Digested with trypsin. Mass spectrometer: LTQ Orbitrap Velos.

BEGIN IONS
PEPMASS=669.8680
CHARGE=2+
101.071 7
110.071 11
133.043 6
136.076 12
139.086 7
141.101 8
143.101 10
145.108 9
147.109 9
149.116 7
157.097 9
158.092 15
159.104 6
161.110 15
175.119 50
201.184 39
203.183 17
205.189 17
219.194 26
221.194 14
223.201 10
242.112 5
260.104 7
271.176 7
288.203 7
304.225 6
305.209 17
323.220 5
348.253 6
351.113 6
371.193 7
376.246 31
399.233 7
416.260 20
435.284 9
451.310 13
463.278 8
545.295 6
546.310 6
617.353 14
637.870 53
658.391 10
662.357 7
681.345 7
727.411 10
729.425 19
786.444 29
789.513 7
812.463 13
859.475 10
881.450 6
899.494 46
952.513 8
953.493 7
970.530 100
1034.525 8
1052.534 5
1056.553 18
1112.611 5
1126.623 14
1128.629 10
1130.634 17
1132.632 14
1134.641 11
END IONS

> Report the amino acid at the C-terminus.
Residue: arginine (R).

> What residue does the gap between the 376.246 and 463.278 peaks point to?
Between the peaks lies a gap of 87.032, matching serine (S), for which the residue mass is 87.032.

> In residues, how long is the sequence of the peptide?
Residues: 9.

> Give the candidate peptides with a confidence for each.
#1 [iTRAQ8plex]-ASM[Oxidation]ALEQLR 99%

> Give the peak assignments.
101.071 [Q immonium], 158.092 [y1-NH3], 175.119 [y1], 271.176 [y2-NH3], 288.203 [y2], 305.209 [intact tag], 348.253 [a1], 371.193 [internal LEQ], 376.246 [b1], 399.233 [y3-NH3], 416.260 [y3], 435.284 [a2], 463.278 [b2], 545.295 [y4], 617.353 [b4-CH4SO], 637.870 [parent-CH4SO++], 658.391 [y5], 681.345 [b4], 729.425 [y6], 812.463 [y7-CH4SO], 859.475 [b6-CH4SO], 899.494 [y8-CH4SO], 1034.525 [b7-NH3]